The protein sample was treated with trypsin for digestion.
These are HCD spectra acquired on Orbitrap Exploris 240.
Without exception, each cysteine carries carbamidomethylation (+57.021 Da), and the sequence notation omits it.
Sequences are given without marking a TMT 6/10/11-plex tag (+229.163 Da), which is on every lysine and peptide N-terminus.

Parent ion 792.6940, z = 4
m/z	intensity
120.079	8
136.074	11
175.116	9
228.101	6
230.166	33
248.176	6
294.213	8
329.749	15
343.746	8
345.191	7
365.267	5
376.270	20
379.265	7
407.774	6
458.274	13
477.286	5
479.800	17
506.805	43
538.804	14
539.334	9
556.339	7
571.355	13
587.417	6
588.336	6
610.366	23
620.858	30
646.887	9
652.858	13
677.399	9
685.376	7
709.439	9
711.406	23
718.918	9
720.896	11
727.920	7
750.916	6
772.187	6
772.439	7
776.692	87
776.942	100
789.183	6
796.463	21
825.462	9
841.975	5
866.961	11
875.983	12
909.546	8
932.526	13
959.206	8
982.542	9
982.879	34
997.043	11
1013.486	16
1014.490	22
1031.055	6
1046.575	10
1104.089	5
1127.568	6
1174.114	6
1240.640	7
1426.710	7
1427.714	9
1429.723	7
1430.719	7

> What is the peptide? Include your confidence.
KVAGM(ox)DVELTVEERNLLSVAYK - 0.99

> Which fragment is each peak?
376.270 = y_1+, 539.334 = y_2+, 610.366 = y_3+, 709.439 = y_4+, 796.463 = y_5+, 909.546 = y_6+, 646.887 = y_9++, 711.406 = y_10++, 825.462 = y_12++, 875.983 = y_13++, 932.526 = y_14++, 997.043 = y_15++, 1046.575 = y_16++, 1104.089 = y_17++, 587.417 = b_1+, 294.213 = b_1++, 343.746 = b_2++, 379.265 = b_3++, 407.774 = b_4++, 538.804 = b_6++, 588.336 = b_7++, 652.858 = b_8++, 750.916 = b_10-H2O++, 776.692 = parent-CH4SO++++, 136.074 = immonium Y, 230.166 = intact tag, 776.942 = parent-CH4SO++++ 13C

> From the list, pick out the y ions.
y1, y2, y3, y4, y5, y6, y9, y10, y12, y13, y14, y15, y16 and y17.